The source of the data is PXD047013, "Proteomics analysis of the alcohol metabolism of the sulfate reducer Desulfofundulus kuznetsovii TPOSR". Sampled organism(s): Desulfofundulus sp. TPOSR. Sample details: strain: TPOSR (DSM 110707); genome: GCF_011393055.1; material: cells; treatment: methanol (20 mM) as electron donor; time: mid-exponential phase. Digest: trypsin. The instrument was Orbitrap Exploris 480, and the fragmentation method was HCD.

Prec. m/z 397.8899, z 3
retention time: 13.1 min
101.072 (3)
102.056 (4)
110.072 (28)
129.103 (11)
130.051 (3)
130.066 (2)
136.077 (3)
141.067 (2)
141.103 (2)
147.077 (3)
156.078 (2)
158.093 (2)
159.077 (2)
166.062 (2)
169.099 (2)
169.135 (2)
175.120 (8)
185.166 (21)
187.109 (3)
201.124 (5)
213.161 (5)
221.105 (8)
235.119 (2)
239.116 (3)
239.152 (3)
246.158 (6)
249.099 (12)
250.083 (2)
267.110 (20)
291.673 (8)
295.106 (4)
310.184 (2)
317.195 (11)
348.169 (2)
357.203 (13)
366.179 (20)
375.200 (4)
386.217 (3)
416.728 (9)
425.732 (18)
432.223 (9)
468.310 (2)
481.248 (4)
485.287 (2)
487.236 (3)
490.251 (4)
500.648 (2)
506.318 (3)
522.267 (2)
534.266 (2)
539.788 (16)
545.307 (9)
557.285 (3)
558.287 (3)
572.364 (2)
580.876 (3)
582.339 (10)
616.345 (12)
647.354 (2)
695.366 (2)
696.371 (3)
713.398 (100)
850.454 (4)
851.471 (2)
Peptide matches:
1) IVEHPALDAAR, 0.99
Elemental formula: C52H86N16O16; Theoretical neutral mass: 1190.6408 Da; Cleavages seen: 10 of 10; Order not shown by the fragments: none
Marked peaks:
102.06 imm. E
110.07 imm. H
141.10 int(PA-CO)
158.09 y1-NH3
169.10 int(PA)
175.12 y1
185.17 a2
213.16 b2
235.12 int(HP)
239.12 int(EH-CO)
246.16 y2
249.10 int(EH-H2O)
267.11 int(EH)
317.20 y3
348.17 int(VEH-H2O)
357.20 y7²⁺
366.18 int(VEH)
416.73 y8-H2O²⁺
425.73 y8²⁺
432.22 y4
481.25 y9-H2O²⁺
490.25 y9²⁺
539.79 y10²⁺
545.31 y5
616.35 y6
647.35 b6
696.37 y7-NH3
713.40 y7
850.45 y8